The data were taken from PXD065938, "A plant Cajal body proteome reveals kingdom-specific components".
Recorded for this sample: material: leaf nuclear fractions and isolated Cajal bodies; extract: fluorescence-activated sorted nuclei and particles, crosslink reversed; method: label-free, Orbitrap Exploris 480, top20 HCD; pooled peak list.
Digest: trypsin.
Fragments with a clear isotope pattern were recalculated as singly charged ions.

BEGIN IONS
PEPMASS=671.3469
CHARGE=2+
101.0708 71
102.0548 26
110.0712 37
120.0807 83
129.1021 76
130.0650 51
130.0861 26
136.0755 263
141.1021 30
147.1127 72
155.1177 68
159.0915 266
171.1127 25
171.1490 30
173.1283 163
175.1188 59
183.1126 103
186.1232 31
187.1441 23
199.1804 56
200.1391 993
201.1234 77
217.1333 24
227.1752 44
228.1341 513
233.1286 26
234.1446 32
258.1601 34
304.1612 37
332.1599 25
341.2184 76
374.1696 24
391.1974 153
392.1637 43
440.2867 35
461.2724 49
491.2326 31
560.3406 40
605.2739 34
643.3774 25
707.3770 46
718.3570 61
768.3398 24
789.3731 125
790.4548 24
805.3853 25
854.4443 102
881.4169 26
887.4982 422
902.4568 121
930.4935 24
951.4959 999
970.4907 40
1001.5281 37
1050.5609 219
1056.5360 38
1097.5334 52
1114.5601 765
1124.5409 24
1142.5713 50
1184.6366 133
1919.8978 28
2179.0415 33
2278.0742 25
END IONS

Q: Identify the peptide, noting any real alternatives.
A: {"NIYPFM(ox)VNLSK": "firm"}

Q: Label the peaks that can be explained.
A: [(120.0807, "immonium F"), (129.1021, "y1-H2O"), (130.0861, "y1-NH3"), (136.0755, "immonium Y"), (147.1127, "y1"), (173.1283, "internal LS-CO"), (183.1126, "internal LS-H2O"), (200.1391, "a2"), (201.1234, "internal LS"), (228.1341, "b2"), (234.1446, "y2"), (374.1696, "b3-NH3"), (391.1974, "b3"), (392.1637, "internal PFM(ox)"), (461.2724, "y4"), (491.2326, "internal PFM(ox)V"), (560.3406, "y5"), (605.2739, "internal PFM(ox)VN"), (643.3774, "y6-CH4SO"), (707.3770, "y6"), (718.3570, "b6-CH4SO"), (854.4443, "y7"), (881.4169, "b7"), (887.4982, "y8-CH4SO"), (951.4959, "y8"), (1050.5609, "y9-CH4SO"), (1097.5334, "y9-NH3"), (1114.5601, "y9")]